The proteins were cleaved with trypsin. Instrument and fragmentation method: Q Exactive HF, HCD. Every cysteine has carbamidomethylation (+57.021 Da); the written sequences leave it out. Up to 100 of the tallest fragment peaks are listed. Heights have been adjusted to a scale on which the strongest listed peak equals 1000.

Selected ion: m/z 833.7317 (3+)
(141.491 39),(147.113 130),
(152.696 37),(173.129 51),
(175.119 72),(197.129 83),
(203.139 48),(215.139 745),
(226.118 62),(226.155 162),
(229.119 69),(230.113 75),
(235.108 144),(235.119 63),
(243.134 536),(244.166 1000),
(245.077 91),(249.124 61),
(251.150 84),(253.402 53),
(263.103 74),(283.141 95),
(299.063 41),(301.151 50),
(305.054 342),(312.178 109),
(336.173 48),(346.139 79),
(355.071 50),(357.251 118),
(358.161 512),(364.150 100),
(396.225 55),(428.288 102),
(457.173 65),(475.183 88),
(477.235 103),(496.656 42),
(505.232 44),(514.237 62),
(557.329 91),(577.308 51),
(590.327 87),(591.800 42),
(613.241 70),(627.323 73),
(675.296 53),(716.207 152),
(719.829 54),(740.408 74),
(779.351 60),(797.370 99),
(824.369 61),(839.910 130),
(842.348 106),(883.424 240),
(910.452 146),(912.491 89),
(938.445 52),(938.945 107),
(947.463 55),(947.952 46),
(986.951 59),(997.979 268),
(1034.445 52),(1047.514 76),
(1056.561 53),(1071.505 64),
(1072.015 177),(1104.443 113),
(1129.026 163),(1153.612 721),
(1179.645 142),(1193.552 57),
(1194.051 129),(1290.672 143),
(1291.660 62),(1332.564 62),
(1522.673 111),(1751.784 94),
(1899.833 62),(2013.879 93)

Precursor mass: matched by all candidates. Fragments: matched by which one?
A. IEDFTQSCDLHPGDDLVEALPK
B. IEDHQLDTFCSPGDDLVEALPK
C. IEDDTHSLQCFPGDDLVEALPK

Result: A, IEDFTQSCDLHPGDDLVEALPK. Matched b and y ions per candidate: 19 for A, 14 for B and 13 for C.

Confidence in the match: 99%
Identified fragments: 147.113 [y1], 215.139 [a2], 226.155 [y2-H2O], 229.119 [DL internal], 230.113 [TQ internal], 235.108 [DF-CO internal], 235.119 [HP internal], 243.134 [b2], 244.166 [y2], 245.077 [ED internal], 249.124 [FT internal], 251.150 [LH internal], 263.103 [DF internal], 346.139 [DFT-H2O internal], 357.251 [y3], 358.161 [b3], 364.150 [DFT internal], 428.288 [y4], 477.235 [a4], 505.232 [b4], 557.329 [y5], 577.308 [y11(2+)], 839.910 [y15(2+)], 883.424 [y16(2+)], 938.445 [y17-H2O(2+)], 938.945 [y17-NH3(2+)], 947.463 [y17(2+)], 997.979 [y18(2+)], 1056.561 [y10], 1071.505 [y19(2+)], 1129.026 [y20(2+)], 1153.612 [y11], 1193.552 [y21(2+)], 1194.051 [y21(2+) iso1], 1290.672 [y12]